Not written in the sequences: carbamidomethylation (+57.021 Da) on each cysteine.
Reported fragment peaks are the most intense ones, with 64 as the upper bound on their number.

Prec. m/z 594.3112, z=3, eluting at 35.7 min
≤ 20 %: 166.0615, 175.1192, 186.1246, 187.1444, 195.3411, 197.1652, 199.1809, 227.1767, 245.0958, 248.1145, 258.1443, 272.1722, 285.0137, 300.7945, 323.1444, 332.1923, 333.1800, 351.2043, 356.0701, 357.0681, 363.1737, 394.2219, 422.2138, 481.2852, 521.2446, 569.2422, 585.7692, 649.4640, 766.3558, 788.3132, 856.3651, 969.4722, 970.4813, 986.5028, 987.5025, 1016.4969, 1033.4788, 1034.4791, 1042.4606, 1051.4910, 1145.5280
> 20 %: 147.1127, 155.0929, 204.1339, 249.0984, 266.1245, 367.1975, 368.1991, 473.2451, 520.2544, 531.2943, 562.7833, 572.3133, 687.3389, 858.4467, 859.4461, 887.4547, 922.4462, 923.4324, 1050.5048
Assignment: KIKEHEESLDVSNPR
Estimated probability: 0.90
PTMs: none
Error: +0.1 ppm
Share of listed intensity explained: 13%
Measured neutral mass: 1779.912 Da
Residues the ladder does not order: K1-E6, S8-L9, S12-N13
Fragment matches: {"y1+": 175.1192, "y2+": 272.1722, "y4+": 473.2451, "y5+": 572.3133, "y6+": 687.3389, "y8+": 887.4547, "y9+": 1016.4969}

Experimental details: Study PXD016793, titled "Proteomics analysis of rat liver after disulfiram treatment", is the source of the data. This one is from Rattus norvegicus. Conditions of this sample: strain: Sprague-Dawley; material: liver; treatment: disulfiram; dose: 100 mg/kg body weight; medium: standard diet; time: 12 weeks. The proteins were cleaved with trypsin. MS instrument: Q Exactive | fragmentation: HCD.